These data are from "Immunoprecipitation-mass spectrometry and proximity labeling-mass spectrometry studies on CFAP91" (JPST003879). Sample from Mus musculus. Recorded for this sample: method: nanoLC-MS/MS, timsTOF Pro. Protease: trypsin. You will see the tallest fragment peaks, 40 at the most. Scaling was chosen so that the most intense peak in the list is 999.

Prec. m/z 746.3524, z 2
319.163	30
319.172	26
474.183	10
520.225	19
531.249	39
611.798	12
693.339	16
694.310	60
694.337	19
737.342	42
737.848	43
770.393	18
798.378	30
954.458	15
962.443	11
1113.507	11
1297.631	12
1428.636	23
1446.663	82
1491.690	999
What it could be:
1. (+57.02)-HGQGTFIYPDGSR | very low
2. H(+57.02)GQGTFIYPDGSR | very low
These differ only in where the modification sits.
Peak identities, taking the likeliest candidate: 319.172 (y3), 520.225 (b5-H2O), 531.249 (y5), 611.798 (y11-H2O^2), 694.310 (y6), 737.342 (p-H2O^2), 737.848 (p-NH3^2), 770.393 (a7), 798.378 (b7), 954.458 (y8), 1297.631 (y12), 1491.690 (p)